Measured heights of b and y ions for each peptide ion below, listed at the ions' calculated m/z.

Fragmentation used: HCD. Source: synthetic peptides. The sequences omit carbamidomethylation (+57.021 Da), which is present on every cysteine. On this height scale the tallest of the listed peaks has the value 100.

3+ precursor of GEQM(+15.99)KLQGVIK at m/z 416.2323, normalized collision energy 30
147.113 100 y1
187.071 39 b2
260.197 45 y2
272.676 2 y5++
315.130 23 b3
359.265 3 y3
393.266 13 y7++
466.784 18 y8++
530.813 3 y9++
544.345 19 y5
657.429 18 y6

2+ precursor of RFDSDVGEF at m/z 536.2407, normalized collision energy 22
166.086 72 y1
295.129 4 y2
352.150 6 y3
360.669 3 b6++
389.180 7 b7++
419.204 1 b3
451.219 2 y4
453.701 7 b8++
506.236 1 b4
621.263 14 b5
720.331 46 b6
777.353 36 b7
906.395 100 b8

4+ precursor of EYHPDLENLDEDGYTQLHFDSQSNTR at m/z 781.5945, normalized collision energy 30
175.119 5 y1
276.167 3 y2
430.172 38 b3
477.242 12 y4
499.714 9 b8++
546.247 22 y9++
556.256 4 b9++
602.789 16 y10++
613.770 4 b10++
642.252 14 b5
666.818 5 y11++
692.332 32 y6
709.319 10 y18+++
717.342 44 y12++
755.336 31 b6
790.347 9 y20+++
798.874 15 y13++
807.359 37 y7
827.384 68 y14++
866.384 11 y22+++
884.378 48 b7
884.898 61 y15++
949.419 40 y16++
954.428 61 y8
998.421 100 b8
1006.933 50 y17++
1063.475 4 y18++
1091.486 65 y9
1111.505 10 b9
1204.571 22 y10
1226.532 12 b10
1332.629 5 y11

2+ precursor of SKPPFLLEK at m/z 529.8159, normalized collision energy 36
147.113 9 y1
216.134 20 b2
276.155 4 y2
313.187 1 b3
373.726 16 y6++
389.239 7 y3
422.252 49 y7++
502.324 9 y4
649.392 8 y5
670.392 2 b6
746.445 47 y6
843.497 100 y7

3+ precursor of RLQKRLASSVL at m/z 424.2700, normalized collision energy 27
132.102 37 y1
231.170 2 y2
341.727 1 b5++
398.269 1 b6++
433.788 2 b7++
477.304 2 b8++
520.820 68 b9++
570.354 100 b10++

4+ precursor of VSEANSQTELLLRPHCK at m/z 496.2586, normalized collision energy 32
147.113 21 y1
187.108 20 b2
307.143 21 y2
387.187 8 b4
405.724 8 y6++
462.266 20 y7++
501.230 8 b5
518.808 47 y8++
541.255 21 y4
556.295 4 y14+++
583.329 51 y9++
599.309 10 y15+++
633.853 100 y10++
697.356 18 y5
697.882 6 y11++
741.398 9 y12++
810.440 19 y6
833.938 9 y14++
923.524 13 y7
1036.608 8 y8

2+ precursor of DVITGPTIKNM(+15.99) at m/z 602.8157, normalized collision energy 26
166.053 11 y1
215.103 87 b2
280.096 11 y2
328.187 59 b3
360.191 20 y6++
388.702 13 y7++
408.191 37 y3
429.234 45 b4
439.226 32 y8++
486.256 10 b5
495.768 58 y9++
520.293 1 b10++
521.275 9 y4
545.302 2 y10++
622.323 5 y5
684.356 2 b7
719.376 72 y6
776.397 92 y7
797.440 3 b8
877.445 100 y8
925.535 1 b9
990.529 14 y9
1039.578 3 b10

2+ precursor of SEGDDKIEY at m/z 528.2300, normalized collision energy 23
182.081 44 y1
217.082 64 b2
274.103 4 b3
311.124 5 y2
373.172 1 b7++
389.130 3 b4
420.193 1 y7++
424.208 2 y3
437.693 10 b8++
484.714 3 y8++
504.157 2 b5
552.303 3 y4
632.252 4 b6
667.330 7 y5
745.336 16 b7
782.357 5 y6
839.378 100 y7
874.379 50 b8
968.421 1 y8

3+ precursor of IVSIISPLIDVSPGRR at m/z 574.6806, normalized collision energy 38
175.119 30 y1
213.160 31 b2
300.192 12 b3
336.201 23 y6++
485.294 4 y4
555.325 47 y10++
572.326 8 y5
598.841 49 y11++
655.383 48 y12++
671.395 24 y6
711.925 9 y13++
755.441 100 y14++
786.422 6 y7
804.975 10 y15++
1109.643 9 y10
1196.675 7 y11

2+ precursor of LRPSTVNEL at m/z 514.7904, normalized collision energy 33
132.102 32 y1
261.145 4 y2
270.192 40 b2
278.166 2 b5++
327.700 3 b6++
375.187 5 y3
384.722 9 b7++
449.243 14 b8++
454.277 6 b4
555.325 62 b5
654.393 78 b6
759.388 4 y7
768.436 100 b7
897.479 44 b8
915.489 2 y8